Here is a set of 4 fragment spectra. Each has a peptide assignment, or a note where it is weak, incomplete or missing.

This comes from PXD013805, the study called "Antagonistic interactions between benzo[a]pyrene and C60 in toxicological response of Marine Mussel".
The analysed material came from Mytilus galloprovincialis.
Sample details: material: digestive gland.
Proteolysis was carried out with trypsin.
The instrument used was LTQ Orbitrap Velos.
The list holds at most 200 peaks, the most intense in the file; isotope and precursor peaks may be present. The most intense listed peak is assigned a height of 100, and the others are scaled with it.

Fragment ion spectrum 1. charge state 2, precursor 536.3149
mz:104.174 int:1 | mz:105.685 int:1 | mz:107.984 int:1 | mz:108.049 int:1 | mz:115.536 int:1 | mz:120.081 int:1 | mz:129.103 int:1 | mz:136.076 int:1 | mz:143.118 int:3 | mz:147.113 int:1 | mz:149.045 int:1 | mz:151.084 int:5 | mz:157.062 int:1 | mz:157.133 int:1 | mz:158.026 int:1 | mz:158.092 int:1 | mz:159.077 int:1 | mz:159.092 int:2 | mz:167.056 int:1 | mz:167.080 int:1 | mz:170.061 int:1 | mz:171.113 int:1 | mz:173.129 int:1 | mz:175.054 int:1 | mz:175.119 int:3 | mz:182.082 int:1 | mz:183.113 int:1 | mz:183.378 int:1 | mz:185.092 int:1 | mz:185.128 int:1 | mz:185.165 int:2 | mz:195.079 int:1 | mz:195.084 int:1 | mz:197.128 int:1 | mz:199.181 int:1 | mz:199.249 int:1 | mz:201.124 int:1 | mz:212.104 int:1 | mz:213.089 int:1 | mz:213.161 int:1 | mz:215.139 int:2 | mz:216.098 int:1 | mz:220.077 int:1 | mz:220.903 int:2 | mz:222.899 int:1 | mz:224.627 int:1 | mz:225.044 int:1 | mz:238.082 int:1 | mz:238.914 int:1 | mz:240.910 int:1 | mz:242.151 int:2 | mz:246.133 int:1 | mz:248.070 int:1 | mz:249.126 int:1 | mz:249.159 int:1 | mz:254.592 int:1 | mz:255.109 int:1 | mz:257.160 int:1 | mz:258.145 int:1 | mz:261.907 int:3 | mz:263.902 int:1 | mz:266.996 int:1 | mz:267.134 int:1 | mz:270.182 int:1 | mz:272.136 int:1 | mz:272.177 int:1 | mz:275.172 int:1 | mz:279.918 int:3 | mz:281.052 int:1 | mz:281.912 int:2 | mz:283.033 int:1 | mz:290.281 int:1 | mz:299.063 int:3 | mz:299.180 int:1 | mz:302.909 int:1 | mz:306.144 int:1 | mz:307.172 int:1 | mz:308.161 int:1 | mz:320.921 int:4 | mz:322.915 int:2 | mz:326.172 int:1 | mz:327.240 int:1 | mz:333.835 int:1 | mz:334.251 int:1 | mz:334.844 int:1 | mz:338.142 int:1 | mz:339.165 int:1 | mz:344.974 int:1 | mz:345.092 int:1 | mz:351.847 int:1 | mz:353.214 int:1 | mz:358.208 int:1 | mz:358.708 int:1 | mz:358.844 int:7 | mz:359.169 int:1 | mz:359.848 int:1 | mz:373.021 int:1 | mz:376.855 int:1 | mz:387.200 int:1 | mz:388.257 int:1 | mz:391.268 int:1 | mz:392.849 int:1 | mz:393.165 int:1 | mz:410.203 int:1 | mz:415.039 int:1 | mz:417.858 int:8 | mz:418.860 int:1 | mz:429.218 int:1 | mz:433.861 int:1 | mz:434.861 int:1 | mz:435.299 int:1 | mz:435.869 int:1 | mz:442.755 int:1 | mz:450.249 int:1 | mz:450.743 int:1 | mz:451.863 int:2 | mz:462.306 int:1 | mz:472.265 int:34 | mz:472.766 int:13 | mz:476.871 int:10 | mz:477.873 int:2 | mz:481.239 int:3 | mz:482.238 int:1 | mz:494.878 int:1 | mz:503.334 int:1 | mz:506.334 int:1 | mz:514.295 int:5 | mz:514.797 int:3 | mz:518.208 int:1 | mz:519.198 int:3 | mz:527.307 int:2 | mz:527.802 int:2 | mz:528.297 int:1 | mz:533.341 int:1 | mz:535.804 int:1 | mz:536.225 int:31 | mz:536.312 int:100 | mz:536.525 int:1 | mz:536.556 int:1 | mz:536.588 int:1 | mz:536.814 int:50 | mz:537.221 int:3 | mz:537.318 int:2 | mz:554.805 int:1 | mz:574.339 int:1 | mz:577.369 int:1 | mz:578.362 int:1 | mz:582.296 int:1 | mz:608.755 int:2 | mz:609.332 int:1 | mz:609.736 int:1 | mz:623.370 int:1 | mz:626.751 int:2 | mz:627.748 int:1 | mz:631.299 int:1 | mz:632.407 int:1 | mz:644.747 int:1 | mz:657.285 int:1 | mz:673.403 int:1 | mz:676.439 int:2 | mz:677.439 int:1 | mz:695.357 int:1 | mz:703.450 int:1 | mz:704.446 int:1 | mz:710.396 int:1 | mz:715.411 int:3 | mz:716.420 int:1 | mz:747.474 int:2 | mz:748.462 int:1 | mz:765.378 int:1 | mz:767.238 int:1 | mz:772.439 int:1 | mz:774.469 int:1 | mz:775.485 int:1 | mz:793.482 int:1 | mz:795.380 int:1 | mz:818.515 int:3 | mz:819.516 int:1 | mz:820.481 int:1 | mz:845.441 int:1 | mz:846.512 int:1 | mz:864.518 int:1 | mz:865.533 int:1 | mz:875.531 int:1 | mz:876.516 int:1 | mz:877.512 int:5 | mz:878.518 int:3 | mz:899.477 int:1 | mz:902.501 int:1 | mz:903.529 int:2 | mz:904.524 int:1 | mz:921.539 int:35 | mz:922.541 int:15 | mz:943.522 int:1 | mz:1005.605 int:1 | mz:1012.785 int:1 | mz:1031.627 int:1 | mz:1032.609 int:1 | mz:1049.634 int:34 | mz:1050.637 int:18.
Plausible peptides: no confident match
Neutral mass: 1070.615 Da

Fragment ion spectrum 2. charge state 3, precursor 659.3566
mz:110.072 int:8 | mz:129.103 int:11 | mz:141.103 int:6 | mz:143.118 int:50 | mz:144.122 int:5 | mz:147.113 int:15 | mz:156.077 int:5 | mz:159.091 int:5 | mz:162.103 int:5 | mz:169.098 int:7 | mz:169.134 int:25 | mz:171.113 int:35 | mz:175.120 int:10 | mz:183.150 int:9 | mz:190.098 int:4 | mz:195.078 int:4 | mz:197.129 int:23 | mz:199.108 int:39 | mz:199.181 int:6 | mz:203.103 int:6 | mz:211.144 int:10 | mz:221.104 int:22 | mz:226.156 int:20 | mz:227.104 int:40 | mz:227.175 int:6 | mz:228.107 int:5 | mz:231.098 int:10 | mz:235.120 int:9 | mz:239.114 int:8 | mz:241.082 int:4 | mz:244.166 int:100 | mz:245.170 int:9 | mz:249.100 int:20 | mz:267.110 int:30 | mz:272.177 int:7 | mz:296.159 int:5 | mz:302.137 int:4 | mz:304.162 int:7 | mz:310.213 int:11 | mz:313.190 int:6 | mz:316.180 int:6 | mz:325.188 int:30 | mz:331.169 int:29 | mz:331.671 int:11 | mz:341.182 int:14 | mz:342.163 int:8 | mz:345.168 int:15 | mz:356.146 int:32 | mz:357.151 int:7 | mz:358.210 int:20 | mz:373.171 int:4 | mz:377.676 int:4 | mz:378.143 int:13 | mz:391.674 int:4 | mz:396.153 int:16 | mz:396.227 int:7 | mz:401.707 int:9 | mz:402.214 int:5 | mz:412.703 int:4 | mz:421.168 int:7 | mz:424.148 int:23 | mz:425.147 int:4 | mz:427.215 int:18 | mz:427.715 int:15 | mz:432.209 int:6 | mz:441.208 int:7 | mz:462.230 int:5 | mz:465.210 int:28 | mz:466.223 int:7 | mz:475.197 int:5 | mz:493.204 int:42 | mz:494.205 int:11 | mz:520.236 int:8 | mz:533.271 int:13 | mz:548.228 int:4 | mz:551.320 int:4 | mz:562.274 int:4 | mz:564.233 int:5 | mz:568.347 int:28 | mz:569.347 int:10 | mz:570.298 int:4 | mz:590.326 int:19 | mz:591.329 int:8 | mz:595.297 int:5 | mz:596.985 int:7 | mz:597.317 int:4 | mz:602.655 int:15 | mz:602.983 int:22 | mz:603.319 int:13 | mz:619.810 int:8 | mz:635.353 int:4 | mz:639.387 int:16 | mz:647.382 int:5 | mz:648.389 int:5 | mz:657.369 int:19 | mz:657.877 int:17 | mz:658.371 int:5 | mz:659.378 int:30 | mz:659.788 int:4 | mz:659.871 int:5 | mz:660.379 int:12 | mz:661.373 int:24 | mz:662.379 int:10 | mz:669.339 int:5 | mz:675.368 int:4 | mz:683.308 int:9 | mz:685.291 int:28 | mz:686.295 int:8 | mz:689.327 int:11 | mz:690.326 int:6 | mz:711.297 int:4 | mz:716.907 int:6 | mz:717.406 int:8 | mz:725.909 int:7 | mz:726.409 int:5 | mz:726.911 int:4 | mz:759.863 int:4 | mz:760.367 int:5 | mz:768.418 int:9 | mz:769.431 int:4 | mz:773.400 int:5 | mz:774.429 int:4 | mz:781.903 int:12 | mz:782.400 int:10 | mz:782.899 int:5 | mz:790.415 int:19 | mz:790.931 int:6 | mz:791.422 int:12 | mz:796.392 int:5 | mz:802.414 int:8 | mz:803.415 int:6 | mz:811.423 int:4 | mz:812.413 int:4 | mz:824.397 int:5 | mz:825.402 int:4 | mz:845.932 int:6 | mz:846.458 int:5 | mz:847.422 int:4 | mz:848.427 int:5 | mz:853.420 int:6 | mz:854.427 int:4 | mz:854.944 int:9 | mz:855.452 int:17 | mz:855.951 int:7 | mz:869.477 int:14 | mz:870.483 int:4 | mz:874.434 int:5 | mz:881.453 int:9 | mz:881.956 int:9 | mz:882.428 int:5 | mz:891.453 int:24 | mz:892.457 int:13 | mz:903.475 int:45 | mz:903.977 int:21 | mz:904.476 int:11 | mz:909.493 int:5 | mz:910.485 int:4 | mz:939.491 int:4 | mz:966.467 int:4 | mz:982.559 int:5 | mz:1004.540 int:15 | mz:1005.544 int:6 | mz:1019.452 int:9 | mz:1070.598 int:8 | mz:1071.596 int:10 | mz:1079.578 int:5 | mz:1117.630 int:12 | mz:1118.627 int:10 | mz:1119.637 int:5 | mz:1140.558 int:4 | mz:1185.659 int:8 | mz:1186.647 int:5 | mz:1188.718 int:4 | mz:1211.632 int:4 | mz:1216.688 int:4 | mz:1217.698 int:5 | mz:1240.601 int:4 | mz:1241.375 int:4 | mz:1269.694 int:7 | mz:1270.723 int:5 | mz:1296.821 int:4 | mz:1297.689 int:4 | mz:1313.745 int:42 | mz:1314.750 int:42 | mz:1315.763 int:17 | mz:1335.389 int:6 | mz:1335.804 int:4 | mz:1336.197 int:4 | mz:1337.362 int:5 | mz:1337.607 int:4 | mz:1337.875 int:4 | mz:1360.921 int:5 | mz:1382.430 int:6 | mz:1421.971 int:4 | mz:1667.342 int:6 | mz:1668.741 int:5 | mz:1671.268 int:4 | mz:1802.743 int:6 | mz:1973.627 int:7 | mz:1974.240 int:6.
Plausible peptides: no reliable match
Neutral mass: 1975.048 Da

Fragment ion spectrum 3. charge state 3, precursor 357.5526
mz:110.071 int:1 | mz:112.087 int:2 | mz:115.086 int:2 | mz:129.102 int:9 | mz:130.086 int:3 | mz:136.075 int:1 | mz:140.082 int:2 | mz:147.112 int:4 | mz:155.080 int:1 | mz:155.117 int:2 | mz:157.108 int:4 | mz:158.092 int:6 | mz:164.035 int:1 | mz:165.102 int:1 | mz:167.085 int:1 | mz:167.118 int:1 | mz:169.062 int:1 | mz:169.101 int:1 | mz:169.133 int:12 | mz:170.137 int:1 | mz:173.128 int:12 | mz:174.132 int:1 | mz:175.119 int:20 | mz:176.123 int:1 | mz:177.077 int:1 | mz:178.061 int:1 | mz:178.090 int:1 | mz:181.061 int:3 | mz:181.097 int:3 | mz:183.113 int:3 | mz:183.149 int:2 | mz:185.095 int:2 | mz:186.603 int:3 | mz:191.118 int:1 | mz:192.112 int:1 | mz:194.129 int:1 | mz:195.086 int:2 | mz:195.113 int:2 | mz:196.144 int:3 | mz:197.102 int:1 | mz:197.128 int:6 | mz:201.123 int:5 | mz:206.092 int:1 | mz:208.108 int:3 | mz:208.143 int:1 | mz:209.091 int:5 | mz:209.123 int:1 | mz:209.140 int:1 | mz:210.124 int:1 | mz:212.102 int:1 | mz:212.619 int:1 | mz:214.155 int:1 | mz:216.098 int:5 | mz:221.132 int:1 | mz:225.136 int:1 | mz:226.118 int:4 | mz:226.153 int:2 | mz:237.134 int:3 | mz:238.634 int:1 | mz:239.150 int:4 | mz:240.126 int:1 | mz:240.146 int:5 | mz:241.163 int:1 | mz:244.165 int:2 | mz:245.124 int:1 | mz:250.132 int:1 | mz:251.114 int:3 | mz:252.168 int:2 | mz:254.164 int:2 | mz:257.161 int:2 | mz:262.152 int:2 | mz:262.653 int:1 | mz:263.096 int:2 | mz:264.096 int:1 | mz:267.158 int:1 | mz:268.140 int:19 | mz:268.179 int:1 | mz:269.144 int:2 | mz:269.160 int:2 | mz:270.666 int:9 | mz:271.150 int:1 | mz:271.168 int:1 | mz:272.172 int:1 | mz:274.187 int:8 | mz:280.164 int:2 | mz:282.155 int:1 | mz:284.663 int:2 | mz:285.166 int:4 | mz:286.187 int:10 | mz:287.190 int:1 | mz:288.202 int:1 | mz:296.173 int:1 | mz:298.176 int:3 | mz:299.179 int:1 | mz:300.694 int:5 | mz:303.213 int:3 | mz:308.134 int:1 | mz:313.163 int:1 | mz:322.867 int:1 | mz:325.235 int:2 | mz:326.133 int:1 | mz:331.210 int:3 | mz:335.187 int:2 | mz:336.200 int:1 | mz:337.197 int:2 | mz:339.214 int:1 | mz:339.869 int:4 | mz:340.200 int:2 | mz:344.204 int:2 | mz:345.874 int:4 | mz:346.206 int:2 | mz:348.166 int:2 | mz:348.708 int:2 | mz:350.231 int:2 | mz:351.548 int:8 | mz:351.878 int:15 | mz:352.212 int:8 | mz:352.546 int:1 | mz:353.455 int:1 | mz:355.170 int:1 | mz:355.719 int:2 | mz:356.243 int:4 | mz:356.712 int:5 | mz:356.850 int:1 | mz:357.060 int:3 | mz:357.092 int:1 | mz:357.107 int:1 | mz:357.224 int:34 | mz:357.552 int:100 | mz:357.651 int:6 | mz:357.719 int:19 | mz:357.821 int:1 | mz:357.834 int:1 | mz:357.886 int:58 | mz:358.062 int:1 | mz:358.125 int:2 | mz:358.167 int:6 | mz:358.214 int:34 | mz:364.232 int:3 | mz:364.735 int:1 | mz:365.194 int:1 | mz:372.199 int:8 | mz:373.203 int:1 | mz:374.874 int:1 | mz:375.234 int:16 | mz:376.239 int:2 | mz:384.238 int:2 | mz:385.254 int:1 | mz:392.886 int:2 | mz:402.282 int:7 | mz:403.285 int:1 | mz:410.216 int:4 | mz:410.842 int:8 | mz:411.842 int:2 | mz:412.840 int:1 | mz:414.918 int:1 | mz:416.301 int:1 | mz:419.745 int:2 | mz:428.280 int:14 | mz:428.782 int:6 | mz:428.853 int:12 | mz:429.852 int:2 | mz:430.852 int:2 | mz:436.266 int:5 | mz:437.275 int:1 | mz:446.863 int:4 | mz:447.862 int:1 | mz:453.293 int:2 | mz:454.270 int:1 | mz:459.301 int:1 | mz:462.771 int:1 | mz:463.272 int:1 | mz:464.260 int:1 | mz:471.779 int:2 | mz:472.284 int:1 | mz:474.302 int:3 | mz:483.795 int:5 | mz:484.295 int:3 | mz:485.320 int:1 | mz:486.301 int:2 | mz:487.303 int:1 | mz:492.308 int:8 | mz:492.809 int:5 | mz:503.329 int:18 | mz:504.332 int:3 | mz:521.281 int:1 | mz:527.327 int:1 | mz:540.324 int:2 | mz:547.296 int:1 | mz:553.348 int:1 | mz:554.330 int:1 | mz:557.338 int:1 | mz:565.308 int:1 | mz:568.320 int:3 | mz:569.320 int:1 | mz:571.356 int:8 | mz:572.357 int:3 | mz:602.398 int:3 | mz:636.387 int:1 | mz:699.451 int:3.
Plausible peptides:
  (+42.01)-MVVPVISRK, probability 55%
  anything else, probability 45%
Neutral mass: 1069.636 Da
Matched peaks: 357.552 precursor^3+, 503.329 y4, 351.878 precursor-NH3^3+, 286.187 y2-NH3, 129.102 y1-H2O, 372.199 b3, 351.548 precursor-H2O^3+, 352.212 precursor-NH3^3+ iso1, 147.112 y1, 504.332 y4 iso1, 303.213 y2, 568.320 b5, 699.451 y6, 130.086 y1-NH3, 602.398 y5, 540.324 a5, 252.168 y4^2+, 112.087 Imm-R-NH3, 486.301 y4-NH3, 344.204 a3, 350.231 y6^2+, 373.203 b3 iso1, 463.272 b8^2+ iso1, 462.771 b8^2+, 487.303 y4-NH3 iso1, 485.320 y4-H2O, 352.546 precursor-NH3^3+ iso2, 569.320 b5 iso1, 287.190 y2-NH3 iso1

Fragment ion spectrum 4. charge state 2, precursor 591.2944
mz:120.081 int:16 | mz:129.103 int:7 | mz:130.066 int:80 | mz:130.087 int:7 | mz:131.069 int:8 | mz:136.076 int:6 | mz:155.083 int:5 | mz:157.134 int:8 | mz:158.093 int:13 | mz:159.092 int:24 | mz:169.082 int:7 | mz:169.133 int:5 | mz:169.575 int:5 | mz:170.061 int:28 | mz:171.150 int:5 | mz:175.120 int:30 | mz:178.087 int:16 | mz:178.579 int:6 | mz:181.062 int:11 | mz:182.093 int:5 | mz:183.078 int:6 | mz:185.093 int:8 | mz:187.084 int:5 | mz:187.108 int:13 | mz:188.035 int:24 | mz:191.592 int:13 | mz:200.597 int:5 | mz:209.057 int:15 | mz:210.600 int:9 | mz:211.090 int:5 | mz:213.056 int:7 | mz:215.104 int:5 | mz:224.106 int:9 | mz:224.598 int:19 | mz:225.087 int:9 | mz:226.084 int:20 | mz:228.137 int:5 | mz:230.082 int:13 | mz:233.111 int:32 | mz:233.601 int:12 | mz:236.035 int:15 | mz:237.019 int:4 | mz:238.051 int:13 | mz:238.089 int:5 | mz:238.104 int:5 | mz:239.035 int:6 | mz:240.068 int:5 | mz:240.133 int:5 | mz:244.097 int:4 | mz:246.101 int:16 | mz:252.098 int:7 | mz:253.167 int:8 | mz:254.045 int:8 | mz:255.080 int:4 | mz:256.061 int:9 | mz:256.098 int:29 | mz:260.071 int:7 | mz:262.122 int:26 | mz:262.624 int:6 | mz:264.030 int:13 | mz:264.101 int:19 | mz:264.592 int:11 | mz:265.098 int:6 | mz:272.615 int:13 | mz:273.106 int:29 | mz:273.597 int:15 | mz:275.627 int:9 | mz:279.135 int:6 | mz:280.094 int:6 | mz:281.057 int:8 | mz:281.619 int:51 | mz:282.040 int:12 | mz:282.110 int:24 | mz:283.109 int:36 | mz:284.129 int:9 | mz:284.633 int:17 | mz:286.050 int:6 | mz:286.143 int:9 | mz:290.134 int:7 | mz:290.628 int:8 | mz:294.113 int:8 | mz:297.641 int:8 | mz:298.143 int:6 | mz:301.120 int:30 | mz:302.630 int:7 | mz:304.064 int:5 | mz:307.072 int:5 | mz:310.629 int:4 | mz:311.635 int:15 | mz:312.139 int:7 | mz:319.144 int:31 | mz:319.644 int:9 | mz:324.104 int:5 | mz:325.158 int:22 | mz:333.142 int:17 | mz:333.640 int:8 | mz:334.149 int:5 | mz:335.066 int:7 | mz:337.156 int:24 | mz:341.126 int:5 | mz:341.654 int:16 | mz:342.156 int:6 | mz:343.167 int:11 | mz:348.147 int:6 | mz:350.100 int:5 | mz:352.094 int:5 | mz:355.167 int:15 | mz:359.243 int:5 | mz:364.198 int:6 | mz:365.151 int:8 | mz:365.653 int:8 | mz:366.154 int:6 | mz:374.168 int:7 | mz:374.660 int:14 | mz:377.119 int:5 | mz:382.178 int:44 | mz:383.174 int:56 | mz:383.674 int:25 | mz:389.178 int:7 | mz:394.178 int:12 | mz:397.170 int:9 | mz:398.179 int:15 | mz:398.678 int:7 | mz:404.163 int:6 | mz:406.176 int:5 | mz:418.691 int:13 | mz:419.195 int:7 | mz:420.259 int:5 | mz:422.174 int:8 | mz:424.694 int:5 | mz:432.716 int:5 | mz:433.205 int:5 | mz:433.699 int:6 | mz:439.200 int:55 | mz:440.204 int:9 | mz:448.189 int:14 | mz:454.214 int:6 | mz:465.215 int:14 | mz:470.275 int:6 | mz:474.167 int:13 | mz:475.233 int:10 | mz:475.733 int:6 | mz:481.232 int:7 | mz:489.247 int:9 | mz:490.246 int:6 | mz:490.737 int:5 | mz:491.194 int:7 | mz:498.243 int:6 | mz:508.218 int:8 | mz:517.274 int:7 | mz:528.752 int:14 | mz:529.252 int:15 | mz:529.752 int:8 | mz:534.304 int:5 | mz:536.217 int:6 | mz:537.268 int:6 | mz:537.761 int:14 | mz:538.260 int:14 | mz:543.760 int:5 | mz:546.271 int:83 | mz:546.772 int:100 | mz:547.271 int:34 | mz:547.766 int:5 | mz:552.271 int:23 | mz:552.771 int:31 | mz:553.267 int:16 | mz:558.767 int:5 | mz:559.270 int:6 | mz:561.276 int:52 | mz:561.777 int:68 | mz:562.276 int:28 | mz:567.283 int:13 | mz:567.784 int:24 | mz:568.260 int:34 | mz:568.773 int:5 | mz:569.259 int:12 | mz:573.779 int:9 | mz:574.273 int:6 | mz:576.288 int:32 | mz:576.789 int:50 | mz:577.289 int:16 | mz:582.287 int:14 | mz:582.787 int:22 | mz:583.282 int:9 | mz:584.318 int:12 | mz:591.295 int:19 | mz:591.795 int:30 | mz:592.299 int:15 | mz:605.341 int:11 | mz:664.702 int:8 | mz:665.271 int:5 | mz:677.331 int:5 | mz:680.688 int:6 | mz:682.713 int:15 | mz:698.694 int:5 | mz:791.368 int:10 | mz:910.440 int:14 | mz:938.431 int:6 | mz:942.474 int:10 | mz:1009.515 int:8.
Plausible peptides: none found
Neutral mass: 1180.574 Da